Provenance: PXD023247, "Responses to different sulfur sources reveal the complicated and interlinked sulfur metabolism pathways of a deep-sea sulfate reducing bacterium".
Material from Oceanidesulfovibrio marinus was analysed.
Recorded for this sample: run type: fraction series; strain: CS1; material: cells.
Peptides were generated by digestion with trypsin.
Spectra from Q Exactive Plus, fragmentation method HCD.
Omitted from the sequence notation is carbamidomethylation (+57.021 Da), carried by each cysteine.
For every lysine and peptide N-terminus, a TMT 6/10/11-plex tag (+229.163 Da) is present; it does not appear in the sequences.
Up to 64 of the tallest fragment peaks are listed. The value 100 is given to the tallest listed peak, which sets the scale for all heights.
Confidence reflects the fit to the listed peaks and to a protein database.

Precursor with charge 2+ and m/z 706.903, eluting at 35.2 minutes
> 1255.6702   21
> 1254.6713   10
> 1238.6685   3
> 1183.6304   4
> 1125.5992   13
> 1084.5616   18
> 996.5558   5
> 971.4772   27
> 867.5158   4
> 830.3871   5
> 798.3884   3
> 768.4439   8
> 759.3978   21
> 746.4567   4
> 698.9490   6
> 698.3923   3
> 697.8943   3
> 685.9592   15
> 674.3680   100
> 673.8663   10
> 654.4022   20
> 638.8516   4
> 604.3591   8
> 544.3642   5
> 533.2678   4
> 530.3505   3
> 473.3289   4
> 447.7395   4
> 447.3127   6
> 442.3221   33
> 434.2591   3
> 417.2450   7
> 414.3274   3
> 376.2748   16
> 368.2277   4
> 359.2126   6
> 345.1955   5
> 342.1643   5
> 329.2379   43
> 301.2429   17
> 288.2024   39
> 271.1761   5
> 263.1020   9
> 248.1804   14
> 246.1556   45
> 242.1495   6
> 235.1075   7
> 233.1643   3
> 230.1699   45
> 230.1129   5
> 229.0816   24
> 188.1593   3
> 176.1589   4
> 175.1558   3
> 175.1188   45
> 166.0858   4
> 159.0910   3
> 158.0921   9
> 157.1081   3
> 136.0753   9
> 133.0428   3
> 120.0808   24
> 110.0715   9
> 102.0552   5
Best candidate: VLPDNVEEIR
Estimated confidence: confident
Other candidates: none found
PTMs: only the fixed ones
Elemental formula: C59[13C]4H106N15[15N]O20
Precursor neutral mass: 1411.791 Da
Cleavage: one end was not made by the enzyme
Fragment annotation: Imm-E = 102.0552, y1-H2O = 157.1081, y1-NH3 = 158.0921, y1 = 175.1188, cleaved tag = 230.1699, y2-NH3 = 271.1761, y2 = 288.2024, a1 = 301.2429, b1 = 329.2379, a2 = 414.3274, y3 = 417.2450, b2 = 442.3221, b4 = 654.4022, precursor-H2O++ = 697.8943, precursor-NH3++ = 698.3923, y6 = 759.3978, b5 = 768.4439, b6 = 867.5158, y8 = 971.4772, b7 = 996.5558, y9 = 1084.5616, b8 = 1125.5992